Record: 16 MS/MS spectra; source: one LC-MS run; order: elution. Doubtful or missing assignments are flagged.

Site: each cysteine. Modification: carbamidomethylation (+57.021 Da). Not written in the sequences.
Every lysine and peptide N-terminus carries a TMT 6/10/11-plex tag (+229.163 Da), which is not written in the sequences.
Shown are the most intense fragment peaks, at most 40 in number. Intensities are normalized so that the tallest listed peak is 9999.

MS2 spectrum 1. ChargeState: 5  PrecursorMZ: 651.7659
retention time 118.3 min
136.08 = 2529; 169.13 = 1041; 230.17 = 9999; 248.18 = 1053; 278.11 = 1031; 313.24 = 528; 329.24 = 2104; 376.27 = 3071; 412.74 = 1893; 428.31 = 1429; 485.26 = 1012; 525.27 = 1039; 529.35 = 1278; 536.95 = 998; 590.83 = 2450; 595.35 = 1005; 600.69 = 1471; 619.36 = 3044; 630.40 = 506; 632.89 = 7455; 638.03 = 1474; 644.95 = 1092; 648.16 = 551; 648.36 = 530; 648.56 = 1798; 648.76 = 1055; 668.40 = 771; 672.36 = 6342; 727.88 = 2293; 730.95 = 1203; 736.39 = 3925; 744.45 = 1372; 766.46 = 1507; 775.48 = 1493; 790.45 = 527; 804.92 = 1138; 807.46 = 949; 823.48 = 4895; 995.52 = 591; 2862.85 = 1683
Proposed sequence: VVTTNYKPVANHQYNIEYERK at M+1, 99%
Chemical formula: C139[13C]12H236N35[15N]3O41
Explained peaks:
y1 376.27
y4²⁺ 412.74
y7²⁺ 590.83
y8²⁺ 672.36
y9²⁺ 736.39
y10²⁺ 804.92
y10³⁺ 536.95
y14²⁺ 995.52
b1 329.24
b2 428.31
b3 529.35
b4 630.40
b5 744.45
b7²⁺ 632.89
b9²⁺ 730.95
b10²⁺ 766.46
b11²⁺ 823.48
y4-NH3 807.46
y9-NH3²⁺ 727.88
precursor-NH3⁵⁺ 648.16
int(NY) 278.11
Y immonium 136.08
whole tag 230.17
precursor-NH3⁵⁺+i 648.36
precursor-NH3⁵⁺+2i 648.56
precursor-NH3⁵⁺+3i 648.76

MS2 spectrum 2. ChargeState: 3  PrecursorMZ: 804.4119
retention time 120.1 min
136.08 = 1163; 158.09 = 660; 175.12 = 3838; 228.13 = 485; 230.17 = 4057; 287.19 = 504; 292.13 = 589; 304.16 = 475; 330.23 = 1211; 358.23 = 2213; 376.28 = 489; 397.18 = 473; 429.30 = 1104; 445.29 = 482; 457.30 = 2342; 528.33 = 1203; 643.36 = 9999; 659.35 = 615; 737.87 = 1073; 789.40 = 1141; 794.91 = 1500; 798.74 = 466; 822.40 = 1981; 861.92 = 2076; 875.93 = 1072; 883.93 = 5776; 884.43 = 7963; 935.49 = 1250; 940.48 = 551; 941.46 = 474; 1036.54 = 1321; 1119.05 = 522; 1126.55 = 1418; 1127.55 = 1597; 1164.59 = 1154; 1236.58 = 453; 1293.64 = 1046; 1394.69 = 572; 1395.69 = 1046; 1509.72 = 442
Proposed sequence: GAVADTRDTEQTLYQVQER at M+2, 99%
Chemical formula: C98[13C]4H166N29[15N]O37
Explained peaks:
y1 175.12
y2 304.16
y5 659.35
y6 822.40
y7 935.49
y8 1036.54
y9 1164.59
y10 1293.64
y11 1394.69
y12 1509.72
y14²⁺ 883.93
b1 287.19
b2 358.23
b3 457.30
b4 528.33
b5 643.36
b12²⁺ 737.87
b14²⁺ 875.93
y1-NH3 158.09
a2 330.23
a3 429.30
int(QV) 228.13
int(YQ) 292.13
Y immonium 136.08
whole tag 230.17
y14²⁺+i 884.43
y11+i 1395.69

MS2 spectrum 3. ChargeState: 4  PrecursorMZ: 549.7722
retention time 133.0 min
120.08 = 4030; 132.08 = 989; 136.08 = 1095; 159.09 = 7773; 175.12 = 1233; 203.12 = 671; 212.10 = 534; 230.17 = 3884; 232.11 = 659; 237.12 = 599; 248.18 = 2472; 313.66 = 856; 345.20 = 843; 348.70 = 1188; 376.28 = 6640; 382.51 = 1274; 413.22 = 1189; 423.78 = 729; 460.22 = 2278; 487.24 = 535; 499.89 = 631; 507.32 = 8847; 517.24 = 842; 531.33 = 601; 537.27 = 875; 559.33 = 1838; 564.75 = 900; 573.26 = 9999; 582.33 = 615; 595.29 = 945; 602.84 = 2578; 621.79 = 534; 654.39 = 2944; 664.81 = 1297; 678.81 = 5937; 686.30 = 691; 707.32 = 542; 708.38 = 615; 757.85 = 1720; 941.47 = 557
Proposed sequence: N[Deamidated]DGHYRGDPNWFMK, 99%
Chemical formula: C93[13C]8H144N24[15N]2O27S
Explained peaks:
y1 376.28
y2 507.32
y3 654.39
b1 345.20
b2 460.22
b3 517.24
b6²⁺ 487.24
b8²⁺ 573.26
b8³⁺ 382.51
b9²⁺ 621.79
b10²⁺ 678.81
b8-NH3²⁺ 564.75
int(PN) 212.10
F immonium 120.08
Y immonium 136.08
W immonium 159.09
whole tag 230.17

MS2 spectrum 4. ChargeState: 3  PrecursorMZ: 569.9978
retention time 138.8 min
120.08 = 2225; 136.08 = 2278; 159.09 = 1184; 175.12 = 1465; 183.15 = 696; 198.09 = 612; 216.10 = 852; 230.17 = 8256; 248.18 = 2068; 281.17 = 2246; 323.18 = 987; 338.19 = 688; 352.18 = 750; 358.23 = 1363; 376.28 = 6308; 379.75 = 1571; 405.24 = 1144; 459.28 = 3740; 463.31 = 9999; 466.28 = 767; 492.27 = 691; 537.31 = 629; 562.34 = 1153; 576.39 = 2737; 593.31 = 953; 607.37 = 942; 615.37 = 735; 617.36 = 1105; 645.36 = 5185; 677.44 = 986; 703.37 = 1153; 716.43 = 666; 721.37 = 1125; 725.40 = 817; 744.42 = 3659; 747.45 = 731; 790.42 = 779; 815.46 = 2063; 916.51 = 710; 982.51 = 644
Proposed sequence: QTWVATNTLSK at M+1, 90%; or QTWVATN[Deamidated]TLSK, 10%
Deamidation and a 13C precursor both add about 1 Da.
Chemical formula: C71[13C]8H129N17[15N]2O22
Explained peaks under the best match:
y1 376.28
y2 463.31
y3 576.39
y4 677.44
b1 358.23
b2 459.28
b3 645.36
b4 744.42
b5 815.46
b6 916.51
a3 617.36
a4 716.43
int(TN-H2O) 198.09
int(TN) 216.10
W immonium 159.09
whole tag 230.17

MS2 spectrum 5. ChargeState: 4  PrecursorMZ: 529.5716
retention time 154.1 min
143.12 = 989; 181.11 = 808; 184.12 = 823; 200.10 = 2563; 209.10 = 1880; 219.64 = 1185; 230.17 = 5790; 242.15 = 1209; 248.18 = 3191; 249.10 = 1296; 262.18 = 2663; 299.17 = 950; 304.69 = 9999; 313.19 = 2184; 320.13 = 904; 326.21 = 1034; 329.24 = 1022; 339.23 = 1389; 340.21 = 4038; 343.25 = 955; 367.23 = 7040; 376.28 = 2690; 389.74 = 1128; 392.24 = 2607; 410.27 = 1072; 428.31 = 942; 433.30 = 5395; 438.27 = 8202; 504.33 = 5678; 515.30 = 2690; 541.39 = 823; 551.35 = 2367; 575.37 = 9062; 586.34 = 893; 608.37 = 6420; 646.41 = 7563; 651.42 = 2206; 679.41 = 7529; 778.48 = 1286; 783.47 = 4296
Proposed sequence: HALGAVAQLLQHAAAGK at M+1, 99%
Chemical formula: C89[13C]8H162N26[15N]2O24
Explained peaks:
y1 376.28
y2 433.30
y3 504.33
y4 575.37
y5 646.41
y6 783.47
y6²⁺ 392.24
b1 367.23
b1²⁺ 184.12
b2 438.27
b2²⁺ 219.64
b3 551.35
b4 608.37
b4²⁺ 304.69
b5 679.41
b5²⁺ 340.21
b6 778.48
b6²⁺ 389.74
a1 339.23
a2 410.27
a5 651.42
int(HA-CO) 181.11
int(AQ) 200.10
int(HA) 209.10
int(QL) 242.15
int(VAQ) 299.17
int(AQL) 313.19
whole tag 230.17

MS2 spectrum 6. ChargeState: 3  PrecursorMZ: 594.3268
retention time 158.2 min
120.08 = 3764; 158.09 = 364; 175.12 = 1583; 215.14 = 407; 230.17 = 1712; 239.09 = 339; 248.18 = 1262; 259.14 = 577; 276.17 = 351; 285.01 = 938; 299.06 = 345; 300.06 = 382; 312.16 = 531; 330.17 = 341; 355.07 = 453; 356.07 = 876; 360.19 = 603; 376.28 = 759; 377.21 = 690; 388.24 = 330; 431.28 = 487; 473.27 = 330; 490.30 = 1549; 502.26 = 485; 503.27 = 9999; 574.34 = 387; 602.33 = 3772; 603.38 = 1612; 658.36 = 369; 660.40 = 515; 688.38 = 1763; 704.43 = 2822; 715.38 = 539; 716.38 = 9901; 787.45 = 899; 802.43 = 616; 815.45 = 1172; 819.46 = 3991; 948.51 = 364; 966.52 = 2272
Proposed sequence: GTDVNVFN[Deamidated]TILTTR, 99%
Chemical formula: C75[13C]4H130N19[15N]O26
Explained peaks:
y1 175.12
y2 276.17
y3 377.21
y4 490.30
y5 603.38
y6 704.43
y7 819.46
y8 966.52
b2 388.24
b3 503.27
b4 602.33
b5 716.38
b6 815.45
y1-NH3 158.09
y2-NH3 259.14
y3-NH3 360.19
y4-NH3 473.27
y7-NH3 802.43
y8-H2O 948.51
a4 574.34
a5 688.38
a6 787.45
int(TI) 215.14
int(N[Deamidated]TI-H2O) 312.16
int(N[Deamidated]TI) 330.17
F immonium 120.08
whole tag 230.17

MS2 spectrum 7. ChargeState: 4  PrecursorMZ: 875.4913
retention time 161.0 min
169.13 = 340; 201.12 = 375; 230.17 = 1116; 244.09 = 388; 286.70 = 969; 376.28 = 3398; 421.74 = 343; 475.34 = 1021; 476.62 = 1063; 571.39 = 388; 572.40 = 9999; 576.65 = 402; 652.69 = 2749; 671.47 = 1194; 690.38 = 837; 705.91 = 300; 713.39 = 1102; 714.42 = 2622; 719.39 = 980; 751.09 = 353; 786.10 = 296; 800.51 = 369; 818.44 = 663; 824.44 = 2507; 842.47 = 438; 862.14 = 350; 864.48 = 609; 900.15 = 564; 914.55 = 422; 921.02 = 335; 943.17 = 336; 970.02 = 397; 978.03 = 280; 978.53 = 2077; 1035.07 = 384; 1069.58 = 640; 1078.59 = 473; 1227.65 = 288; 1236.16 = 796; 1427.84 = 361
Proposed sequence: GGNLRDKLDGNELDLSLSDLNEVPVK at M+1, 99%
Chemical formula: C143[13C]12H260N37[15N]3O50
Explained peaks:
y1 376.28
y2 475.34
y3 572.40
y3²⁺ 286.70
y4 671.47
y5 800.51
y6 914.55
b6 842.47
b6²⁺ 421.74
b9 1427.84
b9²⁺ 714.42
b9³⁺ 476.62
b12²⁺ 864.48
b12³⁺ 576.65
b13²⁺ 921.02
b14²⁺ 978.53
b14³⁺ 652.69
b15²⁺ 1035.07
b15³⁺ 690.38
b16²⁺ 1078.59
b16³⁺ 719.39
b18³⁺ 786.10
b19²⁺ 1236.16
b19³⁺ 824.44
b20³⁺ 862.14
b21³⁺ 900.15
b22³⁺ 943.17
b9-NH3²⁺ 705.91
b14-NH3²⁺ 970.02
b16-H2O²⁺ 1069.58
b19-NH3²⁺ 1227.65
int(LS) 201.12
int(NE) 244.09
whole tag 230.17

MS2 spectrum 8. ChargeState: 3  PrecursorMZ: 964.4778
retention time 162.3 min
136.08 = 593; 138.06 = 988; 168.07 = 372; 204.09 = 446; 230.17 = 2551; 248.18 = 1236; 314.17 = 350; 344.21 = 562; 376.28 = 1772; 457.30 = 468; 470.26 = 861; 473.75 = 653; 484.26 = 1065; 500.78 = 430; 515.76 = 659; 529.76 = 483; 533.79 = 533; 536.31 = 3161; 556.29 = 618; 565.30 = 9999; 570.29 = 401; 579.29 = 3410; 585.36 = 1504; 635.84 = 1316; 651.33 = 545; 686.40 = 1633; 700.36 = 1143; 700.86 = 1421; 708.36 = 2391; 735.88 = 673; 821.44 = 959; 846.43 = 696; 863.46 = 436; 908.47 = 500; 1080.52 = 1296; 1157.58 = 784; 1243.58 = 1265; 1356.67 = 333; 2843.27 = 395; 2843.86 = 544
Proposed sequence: NLQTCM[Oxidation]EVLEALYDGSLGDCK at M+1, 99%
Chemical formula: C116[13C]8H202N28[15N]2O42S3
Explained peaks:
y1 376.28
y2 536.31
y3 651.33
y4 708.36
y5 821.44
y6 908.47
y8 1080.52
y9 1243.58
y10 1356.67
b1 344.21
b2 457.30
b3 585.36
b4 686.40
b5 846.43
b8-CH4SO 1157.58
int(LEA) 314.17
Y immonium 136.08
whole tag 230.17

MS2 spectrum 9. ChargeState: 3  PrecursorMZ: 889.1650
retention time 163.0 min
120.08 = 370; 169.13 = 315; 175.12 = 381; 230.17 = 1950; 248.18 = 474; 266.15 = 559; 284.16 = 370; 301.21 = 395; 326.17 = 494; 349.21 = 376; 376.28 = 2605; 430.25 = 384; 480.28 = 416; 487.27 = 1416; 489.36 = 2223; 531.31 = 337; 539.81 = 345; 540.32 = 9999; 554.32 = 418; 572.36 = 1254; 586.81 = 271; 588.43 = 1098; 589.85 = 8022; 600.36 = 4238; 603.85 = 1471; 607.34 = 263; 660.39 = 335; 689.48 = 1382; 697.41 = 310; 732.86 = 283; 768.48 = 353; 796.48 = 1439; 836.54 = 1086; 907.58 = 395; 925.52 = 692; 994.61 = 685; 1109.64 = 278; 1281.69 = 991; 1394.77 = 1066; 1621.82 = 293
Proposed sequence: AEGIPVEM[Oxidation]VVIGDDSAFTVLK at M+1, 90%
Chemical formula: C114[13C]8H200N24[15N]2O37S
Explained peaks:
y1 376.28
y2 489.36
y3 588.43
y4 689.48
y5 836.54
y6 907.58
y7 994.61
y8 1109.64
y10 1281.69
y11 1394.77
b1 301.21
b2 430.25
b3 487.27
b4 600.36
b5 697.41
b6 796.48
b7 925.52
a4 572.36
a6 768.48
int(PVE) 326.17
F immonium 120.08
whole tag 230.17

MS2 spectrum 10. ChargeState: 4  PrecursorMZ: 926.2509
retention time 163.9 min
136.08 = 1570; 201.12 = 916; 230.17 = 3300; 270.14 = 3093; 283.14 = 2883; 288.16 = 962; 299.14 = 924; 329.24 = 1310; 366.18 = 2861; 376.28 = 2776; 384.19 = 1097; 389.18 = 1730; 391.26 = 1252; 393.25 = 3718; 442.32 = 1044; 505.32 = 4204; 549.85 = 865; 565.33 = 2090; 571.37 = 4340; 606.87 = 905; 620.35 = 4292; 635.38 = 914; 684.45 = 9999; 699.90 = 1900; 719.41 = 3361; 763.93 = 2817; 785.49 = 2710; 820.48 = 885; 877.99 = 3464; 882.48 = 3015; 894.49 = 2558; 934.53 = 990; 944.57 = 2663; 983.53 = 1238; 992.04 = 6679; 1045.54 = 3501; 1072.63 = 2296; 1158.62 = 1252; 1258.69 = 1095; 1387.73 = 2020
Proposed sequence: KMDLTVNGEQLDLDP[Oxidation]GQTLIYYVDEK at M+1, 50%; or KM[Oxidation]DLTVNGEQLDLDPGQTLIYYVDEK at M+1, 30%; or KM[Oxidation]DLTVN[Deamidated]GEQLDLDPGQTLIYYVDEK, 10%
Explained peaks under the best match:
y1 376.28
y2 505.32
y3 620.35
y4 719.41
y5 882.48
y6 1045.54
y7 1158.62
Y immonium 136.08
whole tag 230.17

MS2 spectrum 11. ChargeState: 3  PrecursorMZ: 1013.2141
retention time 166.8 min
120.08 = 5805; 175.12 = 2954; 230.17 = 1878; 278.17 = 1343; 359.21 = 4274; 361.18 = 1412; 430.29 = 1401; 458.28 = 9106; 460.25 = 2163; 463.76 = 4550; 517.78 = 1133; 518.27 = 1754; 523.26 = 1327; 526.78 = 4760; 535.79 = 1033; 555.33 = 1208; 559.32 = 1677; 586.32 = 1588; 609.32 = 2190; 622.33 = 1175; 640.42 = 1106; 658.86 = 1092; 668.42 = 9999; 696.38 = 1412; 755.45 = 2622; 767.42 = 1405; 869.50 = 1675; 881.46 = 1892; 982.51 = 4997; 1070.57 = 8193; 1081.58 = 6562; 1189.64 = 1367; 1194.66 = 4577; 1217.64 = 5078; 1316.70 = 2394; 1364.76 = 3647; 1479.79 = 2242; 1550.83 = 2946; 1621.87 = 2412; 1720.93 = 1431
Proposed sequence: EVPISNGSGFVVAADGLIVTNAHVVADR at M+1, 99%
Chemical formula: C131[13C]4H219N36[15N]O42
Explained peaks:
y1 175.12
y3 361.18
y4 460.25
y5 559.32
y6 696.38
y7 767.42
y8 881.46
y9 982.51
y10 1081.58
y11 1194.66
y13 1364.76
y14 1479.79
y15 1550.83
y16 1621.87
y17 1720.93
b1 359.21
b2 458.28
b3 555.33
b4 668.42
b5 755.45
b6 869.50
b9 1070.57
b10 1217.64
b11 1316.70
a2 430.29
a4 640.42
a10 1189.64
F immonium 120.08
whole tag 230.17

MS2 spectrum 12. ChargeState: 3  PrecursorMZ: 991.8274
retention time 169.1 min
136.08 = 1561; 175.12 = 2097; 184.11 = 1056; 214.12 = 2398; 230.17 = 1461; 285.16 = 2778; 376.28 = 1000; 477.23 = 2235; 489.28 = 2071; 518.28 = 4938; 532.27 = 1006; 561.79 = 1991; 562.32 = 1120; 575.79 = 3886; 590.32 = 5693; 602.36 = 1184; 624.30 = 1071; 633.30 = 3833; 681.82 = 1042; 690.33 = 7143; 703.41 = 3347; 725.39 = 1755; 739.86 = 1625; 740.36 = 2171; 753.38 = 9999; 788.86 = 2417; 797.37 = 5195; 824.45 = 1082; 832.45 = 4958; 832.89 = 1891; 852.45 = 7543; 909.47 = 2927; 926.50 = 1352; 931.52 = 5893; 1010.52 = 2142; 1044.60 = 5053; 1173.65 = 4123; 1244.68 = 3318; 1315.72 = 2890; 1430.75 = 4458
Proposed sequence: SCLYVGM[Oxidation]ASDNVDAAELVETIAATAR at M+1, 98%
Chemical formula: C122[13C]4H207N32[15N]O45S2
Explained peaks:
y1 175.12
y5 489.28
y6 602.36
y7 703.41
y8 832.45
y9 931.52
y10 1044.60
y11 1173.65
y12 1244.68
y13 1315.72
y14 1430.75
b2 477.23
b3 590.32
b4 753.38
b5 852.45
b6 909.47
a3 562.32
a4 725.39
a5 824.45
int(NV) 214.12
Y immonium 136.08
whole tag 230.17

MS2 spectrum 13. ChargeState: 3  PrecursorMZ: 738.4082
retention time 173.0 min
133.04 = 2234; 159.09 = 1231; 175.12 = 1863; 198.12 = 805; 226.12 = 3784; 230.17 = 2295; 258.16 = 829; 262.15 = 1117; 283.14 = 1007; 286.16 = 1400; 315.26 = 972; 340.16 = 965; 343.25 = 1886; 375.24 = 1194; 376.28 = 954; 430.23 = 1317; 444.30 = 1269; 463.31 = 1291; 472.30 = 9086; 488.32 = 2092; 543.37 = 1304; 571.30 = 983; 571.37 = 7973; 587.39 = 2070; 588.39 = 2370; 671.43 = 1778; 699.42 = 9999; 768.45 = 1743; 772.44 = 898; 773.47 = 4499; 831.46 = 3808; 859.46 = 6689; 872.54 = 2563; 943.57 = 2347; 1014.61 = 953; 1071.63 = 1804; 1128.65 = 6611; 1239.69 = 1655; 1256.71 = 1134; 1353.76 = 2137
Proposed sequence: LEVQCPQGGAAVWVLLSR at M+1, 99%
Chemical formula: C96[13C]4H163N26[15N]O27S
Explained peaks:
y1 175.12
y2 262.15
y3 375.24
y4 488.32
y5 587.39
y6 773.47
y7 872.54
y8 943.57
y9 1014.61
y10 1071.63
y11 1128.65
y12 1256.71
y13 1353.76
b1 343.25
b2 472.30
b3 571.37
b4 699.42
b5 859.46
y12-NH3 1239.69
a1 315.26
a2 444.30
a3 543.37
a4 671.43
a5 831.46
int(PQ-CO) 198.12
int(PQ) 226.12
int(VW-CO) 258.16
int(PQG) 283.14
int(VW) 286.16
int(PQGG) 340.16
C(cam) immonium 133.04
W immonium 159.09
whole tag 230.17
y5+i 588.39

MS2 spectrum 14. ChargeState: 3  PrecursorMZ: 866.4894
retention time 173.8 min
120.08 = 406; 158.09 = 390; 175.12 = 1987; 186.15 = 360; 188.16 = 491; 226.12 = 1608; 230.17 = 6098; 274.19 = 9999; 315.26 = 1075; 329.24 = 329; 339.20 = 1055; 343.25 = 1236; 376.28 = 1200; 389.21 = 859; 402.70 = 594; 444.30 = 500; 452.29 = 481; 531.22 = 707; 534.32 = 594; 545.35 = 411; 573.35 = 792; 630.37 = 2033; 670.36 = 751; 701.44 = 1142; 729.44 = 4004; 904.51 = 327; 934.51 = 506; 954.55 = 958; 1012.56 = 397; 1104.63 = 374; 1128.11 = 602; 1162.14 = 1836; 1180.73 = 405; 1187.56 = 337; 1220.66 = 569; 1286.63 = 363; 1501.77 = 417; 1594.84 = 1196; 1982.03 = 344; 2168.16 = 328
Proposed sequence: ITEGVPQLLIVLTADRSGDDVR at M+1, 99%
Chemical formula: C110[13C]4H195N30[15N]O37
Explained peaks:
y1 175.12
y2 274.19
y3 389.21
y7²⁺ 402.70
y17²⁺ 934.51
y19²⁺ 1012.56
b1 343.25
b2 444.30
b3 573.35
b4 630.37
b5 729.44
b7 954.55
b9 1180.73
b19²⁺ 1104.63
b20²⁺ 1162.14
y1-NH3 158.09
y11-NH3 1187.56
y12-NH3 1286.63
a1 315.26
a3 545.35
a5 701.44
int(PQ) 226.12
int(PQL) 339.20
int(PQLL) 452.29
whole tag 230.17

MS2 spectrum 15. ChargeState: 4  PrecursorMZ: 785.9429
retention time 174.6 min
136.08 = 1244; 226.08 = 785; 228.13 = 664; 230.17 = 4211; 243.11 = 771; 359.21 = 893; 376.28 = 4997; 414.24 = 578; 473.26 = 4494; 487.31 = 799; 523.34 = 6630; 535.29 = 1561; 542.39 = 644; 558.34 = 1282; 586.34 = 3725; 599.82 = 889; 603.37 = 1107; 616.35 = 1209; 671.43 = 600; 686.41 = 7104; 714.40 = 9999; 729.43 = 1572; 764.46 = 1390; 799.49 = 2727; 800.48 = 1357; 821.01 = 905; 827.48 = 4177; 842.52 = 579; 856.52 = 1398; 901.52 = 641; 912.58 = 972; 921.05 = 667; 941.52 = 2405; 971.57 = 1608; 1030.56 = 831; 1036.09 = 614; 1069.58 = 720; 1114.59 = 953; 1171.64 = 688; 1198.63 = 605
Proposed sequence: ENLQLNQETEAIKEELLYFK at M+1, 99%
Chemical formula: C134[13C]12H234N29[15N]3O43
Explained peaks:
y1 376.28
y2 523.34
y3 686.41
y4 799.49
y5 912.58
y8²⁺ 764.46
y9²⁺ 821.01
y10²⁺ 856.52
y11²⁺ 921.05
y12²⁺ 971.57
y13²⁺ 1036.09
b1 359.21
b2 473.26
b3 586.34
b4 714.40
b5 827.48
b6 941.52
b7 1069.58
b8 1198.63
b15²⁺ 1114.59
a3 558.34
int(NL) 228.13
int(NQ) 243.11
int(KE) 487.31
int(AIK) 542.39
int(KEE) 616.35
int(EAIK) 671.43
int(IKEE) 729.43
Y immonium 136.08
whole tag 230.17

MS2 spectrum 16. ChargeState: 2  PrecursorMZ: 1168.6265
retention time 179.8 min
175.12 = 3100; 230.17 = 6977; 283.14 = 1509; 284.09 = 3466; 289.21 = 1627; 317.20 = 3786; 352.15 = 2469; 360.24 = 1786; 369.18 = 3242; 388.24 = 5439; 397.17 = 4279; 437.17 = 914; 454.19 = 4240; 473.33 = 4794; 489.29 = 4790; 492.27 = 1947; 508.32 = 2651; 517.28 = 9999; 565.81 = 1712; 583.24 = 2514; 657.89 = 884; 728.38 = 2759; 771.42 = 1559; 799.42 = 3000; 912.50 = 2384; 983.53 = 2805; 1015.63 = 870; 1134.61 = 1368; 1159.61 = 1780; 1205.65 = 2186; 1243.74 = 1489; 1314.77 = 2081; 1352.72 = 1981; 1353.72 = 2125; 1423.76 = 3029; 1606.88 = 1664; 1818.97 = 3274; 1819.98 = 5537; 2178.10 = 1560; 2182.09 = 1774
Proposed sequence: SAEPNALAFAAGETFLVLER at M+1, 99%
Chemical formula: C103[13C]4H168N25[15N]O32
Explained peaks:
y1 175.12
y10 1134.61
y11 1205.65
y12 1352.72
y13 1423.76
y17 1818.97
b1 317.20
b2 388.24
b3 517.28
b5 728.38
b6 799.42
b7 912.50
b8 983.53
a1 289.21
a2 360.24
a3 489.29
a6 771.42
precursor-NH3²⁺ 1159.61
int(PNA) 283.14
whole tag 230.17
y12+i 1353.72
y17+i 1819.98

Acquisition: Species sampled: Homo sapiens. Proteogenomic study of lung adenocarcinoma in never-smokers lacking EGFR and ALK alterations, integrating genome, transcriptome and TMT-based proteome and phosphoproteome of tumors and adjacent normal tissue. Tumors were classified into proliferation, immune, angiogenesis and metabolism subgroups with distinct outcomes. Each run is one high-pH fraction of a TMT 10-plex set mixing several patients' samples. The sample: material: lung tissue; clinical group: never-smoker lung adenocarcinoma without EGFR or ALK alteration; extract: tryptic peptides, high-pH reversed-phase fraction, global proteome; fraction: 15. Peptides were generated by digestion with trypsin. Acquired on Q Exactive with HCD.